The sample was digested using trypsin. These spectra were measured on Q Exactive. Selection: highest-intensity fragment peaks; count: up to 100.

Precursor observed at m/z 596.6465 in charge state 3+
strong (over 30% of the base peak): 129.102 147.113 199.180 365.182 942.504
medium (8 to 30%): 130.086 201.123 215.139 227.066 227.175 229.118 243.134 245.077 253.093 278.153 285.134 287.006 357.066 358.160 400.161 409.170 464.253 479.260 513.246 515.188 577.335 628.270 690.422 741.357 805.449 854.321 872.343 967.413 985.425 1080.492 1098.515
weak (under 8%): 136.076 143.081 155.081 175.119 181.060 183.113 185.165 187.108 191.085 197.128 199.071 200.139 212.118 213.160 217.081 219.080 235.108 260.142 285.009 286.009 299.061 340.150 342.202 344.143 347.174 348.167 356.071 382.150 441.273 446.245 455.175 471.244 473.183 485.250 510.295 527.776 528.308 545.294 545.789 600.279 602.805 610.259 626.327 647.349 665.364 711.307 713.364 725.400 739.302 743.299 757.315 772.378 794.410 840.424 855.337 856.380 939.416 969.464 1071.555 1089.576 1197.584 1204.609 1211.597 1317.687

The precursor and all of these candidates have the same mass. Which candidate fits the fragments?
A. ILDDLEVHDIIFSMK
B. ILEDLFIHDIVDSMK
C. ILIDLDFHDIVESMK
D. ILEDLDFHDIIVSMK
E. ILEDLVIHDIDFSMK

(D)
Ion matches (b and y): 7 for A, 8 for B, 4 for C, 17 for D and 8 for E.

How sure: very high, 99%
Peak assignments: 129.10 is y1-H2O, 130.09 is y1-NH3, 147.11 is y1, 185.17 is internal IV-CO, 187.11 is internal VS, 191.09 is internal SM-CO, 199.18 is a2, 201.12 is internal DL-CO, 213.16 is internal IV, 215.14 is internal LE-CO, 217.08 is internal ED-CO, 219.08 is internal SM, 227.07 is internal ED-H2O, 227.18 is b2, 229.12 is internal DL, 243.13 is internal LE, 245.08 is internal ED, 253.09 is internal HD, 260.14 is y2-H2O, 278.15 is y2, 285.13 is internal FH, 340.15 is internal LED-H2O, 342.20 is internal DII, 344.14 is internal DLD, 347.17 is y3-H2O, 358.16 is internal LED, 365.18 is y3, 400.16 is internal DFH, 441.27 is internal DIIV, 446.25 is y4-H2O, 464.25 is y4, 471.24 is b4, 479.26 is internal HDII, 513.25 is internal LDFH, 515.19 is internal DFHD, 545.29 is y9²⁺, 577.34 is y5, 602.81 is y10²⁺, 690.42 is y6, 772.38 is y13-H2O²⁺, 805.45 is y7, 942.50 is y8, 1071.56 is y9-H2O, 1080.49 is b9-H2O, 1089.58 is y9, 1098.52 is b9, 1204.61 is y10, 1211.60 is b10, 1317.69 is y11